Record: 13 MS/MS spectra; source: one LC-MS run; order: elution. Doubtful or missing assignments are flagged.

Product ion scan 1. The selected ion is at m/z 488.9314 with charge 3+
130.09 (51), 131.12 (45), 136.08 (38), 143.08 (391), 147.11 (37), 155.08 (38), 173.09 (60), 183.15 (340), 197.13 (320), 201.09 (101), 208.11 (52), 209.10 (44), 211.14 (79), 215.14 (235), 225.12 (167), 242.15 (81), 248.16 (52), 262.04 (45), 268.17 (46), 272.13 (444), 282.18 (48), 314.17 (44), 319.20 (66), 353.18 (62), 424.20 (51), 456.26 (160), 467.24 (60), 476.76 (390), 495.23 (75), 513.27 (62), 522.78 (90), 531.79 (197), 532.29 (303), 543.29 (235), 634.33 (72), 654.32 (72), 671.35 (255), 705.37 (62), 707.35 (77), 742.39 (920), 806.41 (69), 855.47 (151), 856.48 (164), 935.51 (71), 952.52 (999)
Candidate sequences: {"AAEIQPLAQSHATK": 0.99}
Monoisotopic mass: 1463.7732 Da; Precursor mass error: -0.6 ppm; From protein: Myoglobin (Mb, P04247); Protein's organism: Mus musculus; Peptide ends: one end was not made by the enzyme; Residues whose order the peaks leave open: I4-Q5
Peak assignments: y1-NH3 at 130.09, b2 at 143.08, y1 at 147.11, internal AT-H2O at 155.08, internal AT at 173.09, internal PL-CO at 183.15, internal AE at 201.09, internal HA at 209.10, internal PL at 211.14, internal IQ at 242.15, y2 at 248.16, b3 at 272.13, internal PLA at 282.18, internal AEI at 314.17, y3 at 319.20, internal AQSH at 424.20, y4 at 456.26, y9^2+ at 476.76, b5 at 513.27, y10-H2O^2+ at 531.79, y10-NH3^2+ at 532.29, y5 at 543.29, internal PLAQSH at 634.33, y6-NH3 at 654.32, y6 at 671.35, y7 at 742.39, y8 at 855.47, y8 isotope at 856.48, y9 at 952.52

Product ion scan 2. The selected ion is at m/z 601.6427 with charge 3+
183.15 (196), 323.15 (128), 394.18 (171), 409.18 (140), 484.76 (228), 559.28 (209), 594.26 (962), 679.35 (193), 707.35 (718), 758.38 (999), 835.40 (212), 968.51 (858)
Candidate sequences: {"GQHAAEIQPLAQSH(ox)ATK": 0.35}
Peak assignments: b3 at 323.15, b4 at 394.18, internal HAAE at 409.18, y9^2+ at 484.76, y5 at 559.28, b6 at 594.26, a7 at 679.35, b7 at 707.35, y7 at 758.38, b8 at 835.40, y9 at 968.51

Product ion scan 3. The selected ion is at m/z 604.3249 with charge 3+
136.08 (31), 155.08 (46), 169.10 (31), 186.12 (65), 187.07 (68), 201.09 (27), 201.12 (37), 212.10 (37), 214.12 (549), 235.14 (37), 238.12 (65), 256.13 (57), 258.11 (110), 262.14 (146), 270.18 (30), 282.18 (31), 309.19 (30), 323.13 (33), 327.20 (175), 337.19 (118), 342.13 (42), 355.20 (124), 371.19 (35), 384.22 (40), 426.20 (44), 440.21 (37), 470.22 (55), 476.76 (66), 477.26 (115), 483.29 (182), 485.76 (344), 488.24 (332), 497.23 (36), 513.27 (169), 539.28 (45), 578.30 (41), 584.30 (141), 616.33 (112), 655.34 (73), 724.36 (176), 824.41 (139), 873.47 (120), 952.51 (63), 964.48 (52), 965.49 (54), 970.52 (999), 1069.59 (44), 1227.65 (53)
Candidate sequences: {"(cam)-VGLGEAASVPGTVKPEDK": 0.75}
Peak assignments: internal PG at 155.08, a2 at 186.12, internal GE at 187.07, internal EA at 201.09, internal TV at 201.12, b2 at 214.12, internal PGT-H2O at 238.12, internal PGT at 256.13, internal GEA at 258.11, y2 at 262.14, b3-H2O at 309.19, b3 at 327.20, internal KPE-H2O at 337.19, internal PED at 342.13, internal KPE at 355.20, internal LGEA at 371.19, b4 at 384.22, y4-H2O at 470.22, y9-H2O^2+ at 476.76, internal PGTVK at 483.29, y9^2+ at 485.76, y4 at 488.24, b5 at 513.27, b6 at 584.30, y5 at 616.33, b7 at 655.34, b8-H2O at 724.36, b17-NH3^2+ at 824.41, y8 at 873.47, y9-H2O at 952.51, y9 at 970.52, y10 at 1069.59, y12 at 1227.65

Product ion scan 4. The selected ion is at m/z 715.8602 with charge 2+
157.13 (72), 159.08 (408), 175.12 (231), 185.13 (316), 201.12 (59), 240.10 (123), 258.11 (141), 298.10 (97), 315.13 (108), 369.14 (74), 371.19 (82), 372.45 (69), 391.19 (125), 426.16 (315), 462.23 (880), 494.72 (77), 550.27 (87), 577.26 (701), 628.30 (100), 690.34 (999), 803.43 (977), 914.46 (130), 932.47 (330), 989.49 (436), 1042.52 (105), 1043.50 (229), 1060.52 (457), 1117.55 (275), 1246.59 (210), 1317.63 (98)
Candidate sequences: {"IAE(cam)QELLDASER": 0.75}
Peak assignments: a2 at 157.13, internal AS at 159.08, y1 at 175.12, b2 at 185.13, internal AE(cam)-H2O at 240.10, internal AE(cam) at 258.11, internal E(cam)Q at 315.13, b3 at 371.19, y3 at 391.19, y4 at 462.23, y5 at 577.26, b5 at 628.30, y6 at 690.34, y7 at 803.43, y8-H2O at 914.46, y8 at 932.47, y9-H2O at 1042.52, y9-NH3 at 1043.50, y9 at 1060.52, y10 at 1246.59, y11 at 1317.63

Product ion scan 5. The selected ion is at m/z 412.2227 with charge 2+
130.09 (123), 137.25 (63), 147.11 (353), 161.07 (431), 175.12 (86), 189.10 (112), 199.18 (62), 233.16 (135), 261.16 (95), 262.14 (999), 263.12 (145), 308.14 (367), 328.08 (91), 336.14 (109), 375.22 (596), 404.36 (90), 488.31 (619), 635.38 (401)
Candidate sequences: {"MGFLLDK": 0.99}
Monoisotopic mass: 822.4310 Da; Precursor mass error: -0.1 ppm; From protein: Pre-B-cell leukemia transcription factor-interacting protein 1 (Pbxip1, Q3TVI8); Protein's organism: Mus musculus; Peptide ends: one end was not made by the enzyme; Residues whose order the peaks leave open: M1-G2
Peak assignments: y1-NH3 at 130.09, y1 at 147.11, a2 at 161.07, internal FL-CO at 233.16, internal FL at 261.16, y2 at 262.14, a3 at 308.14, b3 at 336.14, y3 at 375.22, y4 at 488.31, y5 at 635.38

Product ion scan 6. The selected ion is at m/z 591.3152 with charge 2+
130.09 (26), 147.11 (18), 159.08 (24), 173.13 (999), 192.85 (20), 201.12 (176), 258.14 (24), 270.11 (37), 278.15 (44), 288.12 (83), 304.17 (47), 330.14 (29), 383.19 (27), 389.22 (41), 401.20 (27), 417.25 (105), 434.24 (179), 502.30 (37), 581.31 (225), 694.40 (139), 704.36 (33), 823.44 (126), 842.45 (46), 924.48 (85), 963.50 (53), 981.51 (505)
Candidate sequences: {"SLGTELFK(fo)MK": 0.90}
Monoisotopic mass: 1180.6162 Da; Precursor mass error: -0.3 ppm; From protein: Myosin-2 (Myh2, G3UW82); Protein's organism: Mus musculus; Residues whose order the peaks leave open: S1-L2
Peak assignments: y1-NH3 at 130.09, y1 at 147.11, internal GT at 159.08, a2 at 173.13, b2 at 201.12, b3 at 258.14, internal GTE-H2O at 270.11, y2 at 278.15, internal GTE at 288.12, internal FK(fo) at 304.17, internal LGTE at 401.20, internal LFK(fo) at 417.25, y3 at 434.24, y4 at 581.31, y5 at 694.40, y6 at 823.44, y7 at 924.48, y8-H2O at 963.50, y8 at 981.51

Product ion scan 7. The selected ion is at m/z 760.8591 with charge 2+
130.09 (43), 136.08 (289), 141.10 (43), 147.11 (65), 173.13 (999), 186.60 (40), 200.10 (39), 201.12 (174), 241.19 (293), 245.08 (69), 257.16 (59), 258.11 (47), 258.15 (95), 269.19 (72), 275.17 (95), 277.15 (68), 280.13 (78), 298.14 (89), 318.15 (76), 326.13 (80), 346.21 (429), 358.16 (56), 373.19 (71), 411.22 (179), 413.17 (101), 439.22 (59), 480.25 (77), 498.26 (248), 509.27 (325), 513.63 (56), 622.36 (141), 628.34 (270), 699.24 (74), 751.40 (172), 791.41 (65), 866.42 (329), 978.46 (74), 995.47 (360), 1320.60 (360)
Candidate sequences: {"SID(-h2o)DLEDELYAQK": 0.85, "SIDD(-h2o)LEDELYAQK": 0.05}
Monoisotopic mass: 1519.7042 Da; Precursor mass error: -0.4 ppm; From protein: Tropomyosin alpha-1 chain (Tpm1, P58771); Protein's organism: Mus musculus; Residues whose order the peaks leave open: S1-I2
Peak assignments (top candidate): y1-NH3 at 130.09, immonium Y at 136.08, y1 at 147.11, a2 at 173.13, internal AQ at 200.10, b2 at 201.12, internal ED at 245.08, y2-H2O at 257.16, y2-NH3 at 258.15, y2 at 275.17, internal LY at 277.15, b3-H2O at 280.13, b3 at 298.14, internal ID(-h2o)D at 326.13, y3 at 346.21, internal DLE at 358.16, b4 at 413.17, internal ID(-h2o)DL at 439.22, y4 at 509.27, y5 at 622.36, y6 at 751.40, y7 at 866.42, y8 at 995.47, y11 at 1320.60

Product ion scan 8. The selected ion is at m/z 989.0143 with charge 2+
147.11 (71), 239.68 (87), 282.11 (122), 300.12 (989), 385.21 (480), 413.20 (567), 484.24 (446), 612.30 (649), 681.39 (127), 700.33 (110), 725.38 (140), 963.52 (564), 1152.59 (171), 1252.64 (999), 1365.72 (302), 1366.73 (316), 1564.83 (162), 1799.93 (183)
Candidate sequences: {"PSDIAQITSTPTSSMLTVK": 0.90}
Monoisotopic mass: 1976.0136 Da; Precursor mass error: +0.2 ppm; From protein: Titin (Ttn, A2ASS6); Protein's organism: Mus musculus; Residues whose order the peaks leave open: P1-D3, T8-T10, P11-V18
Peak assignments: y1 at 147.11, b3-H2O at 282.11, b3 at 300.12, a4 at 385.21, b4 at 413.20, b5 at 484.24, b6 at 612.30, b7 at 725.38, y9 at 963.52, y12 at 1252.64, y13 at 1365.72, y13 isotope at 1366.73, y15 at 1564.83

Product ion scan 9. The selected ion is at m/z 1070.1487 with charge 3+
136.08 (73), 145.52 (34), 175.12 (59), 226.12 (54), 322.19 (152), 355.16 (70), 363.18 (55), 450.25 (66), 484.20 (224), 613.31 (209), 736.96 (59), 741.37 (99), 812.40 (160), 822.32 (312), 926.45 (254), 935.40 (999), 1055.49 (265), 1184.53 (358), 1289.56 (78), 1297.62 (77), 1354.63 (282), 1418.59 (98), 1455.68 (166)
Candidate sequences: {"C(cam)N(-nh3)TTPHQIPQEEYTATGLEENAQYQFR": 0.50, "C(cam)NTTPHQ(-nh3)IPQEEYTATGLEENAQYQFR": 0.20}
Peak assignments (top candidate): immonium Y at 136.08, y1 at 175.12, internal PQ at 226.12, y2 at 322.19, internal PQE at 355.16, internal PHQ at 363.18, y3 at 450.25, internal PQEE at 484.20, y4 at 613.31, y5 at 741.37, y6 at 812.40, b7 at 822.32, y7 at 926.45, b8 at 935.40, y8 at 1055.49, y9 at 1184.53, b11 at 1289.56, y10 at 1297.62, y11 at 1354.63, b12 at 1418.59, y12 at 1455.68

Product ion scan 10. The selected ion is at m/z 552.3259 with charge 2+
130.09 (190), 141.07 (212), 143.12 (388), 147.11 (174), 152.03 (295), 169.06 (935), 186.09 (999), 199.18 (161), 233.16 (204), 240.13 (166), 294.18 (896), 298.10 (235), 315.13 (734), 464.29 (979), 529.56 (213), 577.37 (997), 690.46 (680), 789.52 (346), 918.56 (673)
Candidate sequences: {"GQEVLIGLFK": 0.99}
Monoisotopic mass: 1102.6386 Da; Precursor mass error: -1.3 ppm; From protein: Myoglobin (Mb, P04247); Protein's organism: Mus musculus; Peptide ends: one end was not made by the enzyme; Residues whose order the peaks leave open: G1-Q2, G7-L8
Peak assignments: y1-NH3 at 130.09, y1 at 147.11, b2-NH3 at 169.06, b2 at 186.09, y2 at 294.18, b3-NH3 at 298.10, b3 at 315.13, y4 at 464.29, y5 at 577.37, y6 at 690.46, y7 at 789.52, y8 at 918.56

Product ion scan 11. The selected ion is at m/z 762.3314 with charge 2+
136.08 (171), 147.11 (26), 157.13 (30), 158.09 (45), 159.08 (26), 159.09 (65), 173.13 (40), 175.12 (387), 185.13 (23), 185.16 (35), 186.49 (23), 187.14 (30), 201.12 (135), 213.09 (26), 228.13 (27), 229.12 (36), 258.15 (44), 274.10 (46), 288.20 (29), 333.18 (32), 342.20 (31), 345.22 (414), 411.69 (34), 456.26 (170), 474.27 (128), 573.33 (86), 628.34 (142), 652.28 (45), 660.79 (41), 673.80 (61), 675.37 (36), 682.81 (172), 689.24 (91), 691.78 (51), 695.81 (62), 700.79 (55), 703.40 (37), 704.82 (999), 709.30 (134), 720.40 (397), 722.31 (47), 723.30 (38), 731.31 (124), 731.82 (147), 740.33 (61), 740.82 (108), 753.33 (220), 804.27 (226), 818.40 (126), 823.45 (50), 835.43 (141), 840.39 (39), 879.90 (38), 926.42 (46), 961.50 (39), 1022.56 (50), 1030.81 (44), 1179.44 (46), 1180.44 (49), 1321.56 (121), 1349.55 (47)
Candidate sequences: {"DTGTYEDFVEGLR + a sodium ion in place of a proton (+21.982 Da) (site open)": 0.90}
From protein: Myosin light chain 3 (Myl3, P09542); Protein's organism: Mus musculus
Peak assignments: immonium Y at 136.08, y1-NH3 at 158.09, internal TG at 159.08, y1 at 175.12, internal VE-CO at 201.12, internal VE at 229.12, b3 at 274.10, y2 at 288.20, y3 at 345.22, y4-H2O at 456.26, y4 at 474.27, y5 at 573.33, b6 at 689.24, y12-H2O^2+ at 695.81, y12^2+ at 704.82, y6 at 720.40, precursor-H2O^2+ at 753.33, b7 at 804.27, y7-NH3 at 818.40, y7 at 835.43, b10 at 1179.44, b10 isotope at 1180.44, a12 at 1321.56, b12 at 1349.55

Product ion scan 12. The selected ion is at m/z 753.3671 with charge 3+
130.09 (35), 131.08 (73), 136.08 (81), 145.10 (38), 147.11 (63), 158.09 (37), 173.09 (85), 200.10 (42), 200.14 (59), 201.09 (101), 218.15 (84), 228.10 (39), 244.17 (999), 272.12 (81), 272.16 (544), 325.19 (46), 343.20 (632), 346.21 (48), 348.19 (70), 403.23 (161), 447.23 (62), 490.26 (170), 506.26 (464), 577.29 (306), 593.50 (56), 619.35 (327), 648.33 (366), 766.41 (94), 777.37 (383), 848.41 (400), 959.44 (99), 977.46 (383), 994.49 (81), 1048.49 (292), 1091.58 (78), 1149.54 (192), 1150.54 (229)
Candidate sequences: {"(cam)-TLAYLFSGAQTAEAEASSGGAAK": 0.70}
Peak assignments: y1-NH3 at 130.09, a1 at 131.08, immonium Y at 136.08, y3^2+ at 145.10, y1 at 147.11, internal TA at 173.09, internal AQ at 200.10, y2-H2O at 200.14, internal AE at 201.09, y2 at 218.15, a2 at 244.17, internal AEA at 272.12, b2 at 272.16, b3-H2O at 325.19, b3 at 343.20, y4 at 346.21, internal LAY at 348.19, y5 at 403.23, y6 at 490.26, b4 at 506.26, y7 at 577.29, b5 at 619.35, y8 at 648.33, b6 at 766.41, y9 at 777.37, y10 at 848.41, y11-H2O at 959.44, y11 at 977.46, y12 at 1048.49, y13 at 1149.54, y13 isotope at 1150.54

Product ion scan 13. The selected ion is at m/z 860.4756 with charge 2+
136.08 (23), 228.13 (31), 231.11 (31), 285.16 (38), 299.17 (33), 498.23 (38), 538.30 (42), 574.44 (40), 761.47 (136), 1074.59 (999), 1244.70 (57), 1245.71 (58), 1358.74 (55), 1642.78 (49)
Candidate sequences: {"FTINGLPTDAK(fo)IFVR": 0.35}
Peak assignments: internal IN at 228.13, b2-H2O at 231.11, internal ING at 285.16, y6 at 761.47, y9 at 1074.59, y11 at 1244.70, y11 isotope at 1245.71, y12 at 1358.74

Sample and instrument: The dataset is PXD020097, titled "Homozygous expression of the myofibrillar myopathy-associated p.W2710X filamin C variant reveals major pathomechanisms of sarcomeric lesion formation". The sample is from Mus musculus. The study examines homozygous knock-in mice carrying the myofibrillar myopathy-associated filamin C p.W2711X truncation to uncover mechanisms of sarcomeric lesion formation. Type I and type II fibers were laser-microdissected from soleus muscle of homozygous and wild-type mice and compared by label-free spectral-counting proteomics. The sample: material: soleus muscle fiber sarcoplasm, laser-microdissected; extract: tryptic digest. Digestion: trypsin. Spectra were acquired on Q Exactive.